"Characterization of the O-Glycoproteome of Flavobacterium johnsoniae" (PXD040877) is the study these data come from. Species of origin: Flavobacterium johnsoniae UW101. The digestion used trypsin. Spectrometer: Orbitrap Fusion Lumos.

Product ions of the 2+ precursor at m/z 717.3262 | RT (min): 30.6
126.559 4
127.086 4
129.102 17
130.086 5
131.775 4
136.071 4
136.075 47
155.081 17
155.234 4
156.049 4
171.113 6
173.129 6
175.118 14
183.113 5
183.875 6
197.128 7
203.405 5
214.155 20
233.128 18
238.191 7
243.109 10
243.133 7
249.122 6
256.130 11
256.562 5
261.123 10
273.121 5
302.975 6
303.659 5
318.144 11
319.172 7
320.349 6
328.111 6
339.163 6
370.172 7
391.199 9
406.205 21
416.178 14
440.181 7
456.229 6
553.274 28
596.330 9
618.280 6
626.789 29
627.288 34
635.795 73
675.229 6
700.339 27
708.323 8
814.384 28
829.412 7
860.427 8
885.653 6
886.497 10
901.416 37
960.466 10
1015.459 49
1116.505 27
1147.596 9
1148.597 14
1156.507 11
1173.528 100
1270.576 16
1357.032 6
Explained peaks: 127.086 [PG-28 internal], 136.075 [immonium Y], 155.081 [PG internal], 175.118 [y1], 233.128 [a2], 256.130 [PGT internal], 261.123 [b2], 273.121 [GTN internal], 318.144 [b3], 319.172 [y3], 370.172 [PGTN internal], 406.205 [y4], 553.274 [y5], 626.789 [y12-18^2+], 627.288 [y12-18^2+ isotope], 635.795 [y12^2+], 700.339 [y6], 708.323 [precursor-18^2+], 814.384 [y7], 901.416 [y8], 1015.459 [y9], 1116.505 [y10], 1156.507 [y11-17], 1173.528 [y11], 1270.576 [y12]
Rank 1: YPGTNSNFFSSGR - secure, 99%
Modifications: none
Molecular formula: C63H88N18O21
Precursor error: +0.5 ppm
Intensity explained: 69%
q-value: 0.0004
Protein's organism: Flavobacterium johnsoniae
Cleavage: one end was not made by the enzyme
Residues whose order the peaks leave open: S11-G12